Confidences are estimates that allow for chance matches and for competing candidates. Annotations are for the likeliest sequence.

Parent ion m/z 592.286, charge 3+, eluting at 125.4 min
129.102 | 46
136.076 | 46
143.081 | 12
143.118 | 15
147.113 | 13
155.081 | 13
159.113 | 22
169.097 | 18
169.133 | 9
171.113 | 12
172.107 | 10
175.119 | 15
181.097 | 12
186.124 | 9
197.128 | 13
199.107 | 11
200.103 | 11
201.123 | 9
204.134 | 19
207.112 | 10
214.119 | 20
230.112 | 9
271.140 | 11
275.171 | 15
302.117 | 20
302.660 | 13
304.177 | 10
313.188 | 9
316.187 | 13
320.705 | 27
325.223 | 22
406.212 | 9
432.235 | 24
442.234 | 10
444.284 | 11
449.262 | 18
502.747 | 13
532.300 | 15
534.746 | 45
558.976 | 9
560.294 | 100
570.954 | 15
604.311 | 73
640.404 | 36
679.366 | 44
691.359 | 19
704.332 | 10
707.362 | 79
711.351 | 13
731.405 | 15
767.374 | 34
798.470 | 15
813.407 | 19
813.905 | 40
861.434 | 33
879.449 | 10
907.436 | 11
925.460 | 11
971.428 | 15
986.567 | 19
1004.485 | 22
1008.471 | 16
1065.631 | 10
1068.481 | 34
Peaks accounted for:
129.10	y1-H2O
136.08	Y immonium
147.11	y1
155.08	internal PG
171.11	internal PT-CO
181.10	internal PT-H2O
186.12	y2-H2O
199.11	internal PT
204.13	y2
275.17	y3
302.12	internal PGM(ox)
302.66	y6²⁺
304.18	b2
406.21	y4
432.24	b3
502.75	y10-CH4SO²⁺
532.30	a4
534.75	y10²⁺
560.29	b4
570.95	prec-CH4SO³⁺
604.31	y6
679.37	a5
707.36	b5
767.37	y7
861.43	b7
907.44	y9-CH4SO
971.43	y9
1004.49	y10-CH4SO
1008.47	b8
1068.48	y10
Proposed peptide: RFQQFPGM(ox)YPTMAGK
Conf.: almost certain, 99%
Formula: C80H119N21O21S2 | Monoisotopic mass: 1773.8331 Da | Backbone bonds with an ion: 12 of 14 | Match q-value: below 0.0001 | Observed mass: 1773.836 Da | Stretches of unproven order: R1-F2, P10-T11

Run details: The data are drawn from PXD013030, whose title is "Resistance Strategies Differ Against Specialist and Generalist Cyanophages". Sample conditions: organism: Synechococcus; treatment: uninfected. The digest was prepared with trypsin. The peptide ions were fragmented by HCD; the mass spectrometer was Q Exactive.